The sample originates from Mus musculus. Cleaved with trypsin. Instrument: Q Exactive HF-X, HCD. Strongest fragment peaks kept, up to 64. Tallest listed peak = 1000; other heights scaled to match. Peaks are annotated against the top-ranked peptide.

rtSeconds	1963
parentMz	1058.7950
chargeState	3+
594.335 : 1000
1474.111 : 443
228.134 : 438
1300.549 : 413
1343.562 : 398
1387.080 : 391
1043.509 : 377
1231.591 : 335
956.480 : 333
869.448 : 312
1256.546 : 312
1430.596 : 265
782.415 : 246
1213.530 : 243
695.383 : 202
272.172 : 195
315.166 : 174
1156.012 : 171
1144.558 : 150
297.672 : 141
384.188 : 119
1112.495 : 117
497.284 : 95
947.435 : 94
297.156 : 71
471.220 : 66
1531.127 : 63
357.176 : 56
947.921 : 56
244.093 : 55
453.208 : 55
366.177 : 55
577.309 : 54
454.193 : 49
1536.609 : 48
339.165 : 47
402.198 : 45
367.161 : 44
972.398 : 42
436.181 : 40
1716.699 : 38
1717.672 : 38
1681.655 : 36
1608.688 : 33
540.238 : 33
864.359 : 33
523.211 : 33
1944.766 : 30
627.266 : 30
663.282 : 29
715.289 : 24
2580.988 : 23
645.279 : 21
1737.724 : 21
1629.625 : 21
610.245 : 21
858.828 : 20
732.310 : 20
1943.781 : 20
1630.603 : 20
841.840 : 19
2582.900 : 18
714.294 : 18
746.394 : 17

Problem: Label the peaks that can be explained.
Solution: 272.17: y2 +PR, 497.28: y4 +PQ, 594.34: y5 +P, 297.67: y5 2+, 695.38: y6 +T, 782.42: y7 +S, 869.45: y8 +S, 956.48: y9 +S, 1043.51: y10 +S, 1144.56: y11 +T, 1231.59: y12 +S, 947.44: y17 2+, 1112.50: y20 2+ +SNE, 1156.01: y21 2+ +S, 1256.55: y23 2+ +SN, 1343.56: y25 2+ +SS, 1387.08: y26 2+ +S, 1430.60: y27 2+ +S, 1474.11: y28 2+ +S, 1531.13: y29 2+ +N, 228.13: b2 +LN, 315.17: b3 +S, 402.20: b4 +S, 864.36: b9, 1943.78: b18, 972.40: b18 2+, 577.31: y5-NH3, 297.16: b3-H2O, 384.19: b4-H2O, 471.22: b5-H2O, 645.28: b7-H2O, 732.31: b8-H2O, 244.09: int(NE)

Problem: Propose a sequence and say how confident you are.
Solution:
#1 LNSSSSSSNSSNEREDFDSTSSSSTPPQPR - near certain, 99%

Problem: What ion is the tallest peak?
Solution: m/z 594.335 is assigned as y5, that is, the last 5 residues (PPQPR), charge 1+.

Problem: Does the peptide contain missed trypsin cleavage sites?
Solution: 1 (after R14).

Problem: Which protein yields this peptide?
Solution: Cullin-4B (Cul4b, A2A432), residues 116 to 145.